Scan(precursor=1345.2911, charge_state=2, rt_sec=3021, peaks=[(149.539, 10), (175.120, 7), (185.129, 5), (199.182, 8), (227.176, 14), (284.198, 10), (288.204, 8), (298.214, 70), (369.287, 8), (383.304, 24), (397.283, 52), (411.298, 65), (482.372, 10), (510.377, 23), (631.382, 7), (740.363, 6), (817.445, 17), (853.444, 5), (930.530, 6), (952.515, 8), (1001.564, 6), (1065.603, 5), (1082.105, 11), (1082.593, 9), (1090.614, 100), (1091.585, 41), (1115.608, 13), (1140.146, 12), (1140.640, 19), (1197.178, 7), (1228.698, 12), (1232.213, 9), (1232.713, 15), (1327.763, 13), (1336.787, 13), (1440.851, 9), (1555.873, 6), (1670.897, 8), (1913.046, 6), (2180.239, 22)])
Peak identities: 175.120: y1 +R, 288.204: y2 +L, 631.382: y5 +TLE, 817.445: y7 +GE, 930.530: y8 +I, 1001.564: y9 +A, 1115.608: y10 +N, 1228.698: y11 +I, 1327.763: y12 +V, 1440.851: y13 +I, 1555.873: y14 +D, 1670.897: y15 +D, 1913.046: y17 +NK, 1090.614: y20++ +PGI, 1140.146: y21++ +V, 1232.213: y23++ +AL, 227.176: b2 +II, 298.214: b3 +A, 411.298: b4 +L, 199.182: a2, 383.304: a4, 185.129: int. IA, 284.198: int. ALV, 397.283: int. IALV, 1140.640: y21++ M+1, 1232.713: y23++ M+1
Sequences that fit:
#1 IIALVPGINKDDIVINAIGETLELR [almost certain, 99%]
PTMs: none | Chemical formula: C121H209N31O37 | Calculated mass: 2688.5426 Da | Precursor mass error: +9.3 ppm | Explained intensity: 75% | Backbone bonds with an ion: 17 of 24 | Observed mass: 2688.568 Da | Order taken from the database: P6-I8, N9-K10, G19-E20, T21-E23

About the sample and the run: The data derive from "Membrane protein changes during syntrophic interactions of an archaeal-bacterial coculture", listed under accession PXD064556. The study's record names Nitratidesulfovibrio vulgaris str. Hildenborough and Methanococcus maripaludis S2. Experimental condition: material: whole cells; medium: CCMA medium, anaerobic, 37 °C; time: stationary phase. Proteolysis was carried out with trypsin. Precursors were fragmented using HCD; instrument: Orbitrap Exploris 480.